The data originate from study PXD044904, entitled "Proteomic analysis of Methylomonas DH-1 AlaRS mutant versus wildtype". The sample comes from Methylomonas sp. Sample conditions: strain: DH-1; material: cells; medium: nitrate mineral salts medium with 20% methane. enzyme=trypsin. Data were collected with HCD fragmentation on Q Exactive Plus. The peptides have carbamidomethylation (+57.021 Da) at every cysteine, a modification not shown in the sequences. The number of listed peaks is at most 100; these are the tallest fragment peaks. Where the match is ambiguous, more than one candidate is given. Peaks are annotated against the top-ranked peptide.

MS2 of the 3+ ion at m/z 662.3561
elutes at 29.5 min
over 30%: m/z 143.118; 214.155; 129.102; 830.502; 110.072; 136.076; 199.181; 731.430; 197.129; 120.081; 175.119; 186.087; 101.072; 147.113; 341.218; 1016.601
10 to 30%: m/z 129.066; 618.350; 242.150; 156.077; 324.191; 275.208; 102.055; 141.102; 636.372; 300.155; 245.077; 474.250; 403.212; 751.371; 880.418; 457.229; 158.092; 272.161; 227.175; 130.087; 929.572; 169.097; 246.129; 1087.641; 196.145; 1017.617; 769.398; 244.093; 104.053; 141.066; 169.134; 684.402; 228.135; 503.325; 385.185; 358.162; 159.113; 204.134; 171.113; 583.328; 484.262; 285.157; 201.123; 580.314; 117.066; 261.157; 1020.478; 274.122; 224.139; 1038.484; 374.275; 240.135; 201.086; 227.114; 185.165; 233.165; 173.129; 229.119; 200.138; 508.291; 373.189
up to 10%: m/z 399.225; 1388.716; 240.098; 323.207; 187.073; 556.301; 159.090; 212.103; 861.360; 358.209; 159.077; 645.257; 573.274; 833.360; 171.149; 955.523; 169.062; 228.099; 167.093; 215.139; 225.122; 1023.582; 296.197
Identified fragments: 147.113 (y1 +K), 275.208 (y2 +K), 374.275 (y3 +V), 503.325 (y4 +E), 618.350 (y5 +N(deam)), 731.430 (y6 +L), 830.502 (y7 +V), 929.572 (y8 +V), 1016.601 (y9 +S), 1087.641 (y10 +A), 1388.716 (y13 +GDE), 242.150 (b2 +QI), 341.218 (b3 +V), 769.398 (b8), 129.102 (y1-H2O), 130.087 (y1-NH3), 224.139 (b2-H2O), 225.122 (b2-NH3), 323.207 (b3-H2O), 324.191 (b3-NH3), 508.291 (b5-H2O), 580.314 (b6-NH3), 751.371 (b8-H2O), 880.418 (b9-H2O), 1038.484 (b11-H2O), 101.072 (a1), 214.155 (a2), 244.093 (AGD internal), 285.157 (VAN internal), 358.162 (LN(deam)E internal), 457.229 (VLN(deam)E internal), 102.055 (Imm-E)
Candidate peptides:
* QIVANAGDEASVVLN(deam)EVKK | 99%
Elemental formula: C85H145N23O31; Error: -0.6 ppm; Bond coverage: 14 of 18; Protein: Chaperonin GroEL (groEL, A0A177N0W5); Location: 453-471; Precursor neutral mass: 1984.046 Da